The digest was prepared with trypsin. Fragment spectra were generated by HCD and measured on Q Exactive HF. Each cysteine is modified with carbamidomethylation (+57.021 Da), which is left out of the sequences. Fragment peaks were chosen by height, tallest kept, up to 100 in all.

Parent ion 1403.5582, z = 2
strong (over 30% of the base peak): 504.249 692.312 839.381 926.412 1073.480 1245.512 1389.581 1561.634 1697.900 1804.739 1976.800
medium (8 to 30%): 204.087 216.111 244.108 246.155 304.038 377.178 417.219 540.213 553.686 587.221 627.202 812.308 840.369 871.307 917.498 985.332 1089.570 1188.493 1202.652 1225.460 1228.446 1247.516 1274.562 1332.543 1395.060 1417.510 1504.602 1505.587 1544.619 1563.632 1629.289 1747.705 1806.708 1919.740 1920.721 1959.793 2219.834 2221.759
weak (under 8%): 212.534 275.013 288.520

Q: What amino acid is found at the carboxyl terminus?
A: It is arginine (R).

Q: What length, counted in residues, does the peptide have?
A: It contains 27 residues.

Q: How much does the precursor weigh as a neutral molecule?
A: Evaluating 2 × (m/z − 1.00728) gives 2805.102 Da.

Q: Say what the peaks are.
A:
  246.155 y2 +AR
  417.219 y4 +GN
  504.249 y5 +S
  692.312 y7 +GM
  839.381 y8 +F
  926.412 y9 +S
  1073.480 y10 +F
  1188.493 y11 +D
  1245.512 y12 +G
  1332.543 y13 +S
  1389.581 y14 +G
  1504.602 y15 +D
  1561.634 y16 +G
  1747.705 y17 +W
  1804.739 y18 +G
  1919.740 y19 +D
  1976.800 y20 +G
  244.108 b2 +GW
  587.221 b5 +NND
  1417.510 b13
  1544.619 y16-NH3
  812.308 b7-H2O
  985.332 b9-NH3
  1228.446 b11-NH3
  216.111 a2
  1395.060 prec-NH3(2+)

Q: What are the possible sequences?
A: GWNNDGWGDGWGDGSGDFSFGMSGNAR (0.99)

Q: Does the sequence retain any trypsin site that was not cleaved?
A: No, none.

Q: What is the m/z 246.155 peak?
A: It is y2 at m/z 246.155: the last 2 residues (AR), charge 1+.

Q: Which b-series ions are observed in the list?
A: b2, b5 and b13.

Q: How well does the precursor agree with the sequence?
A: Using the theoretical m/z of 1403.5522, one obtains an error of +4.3 ppm.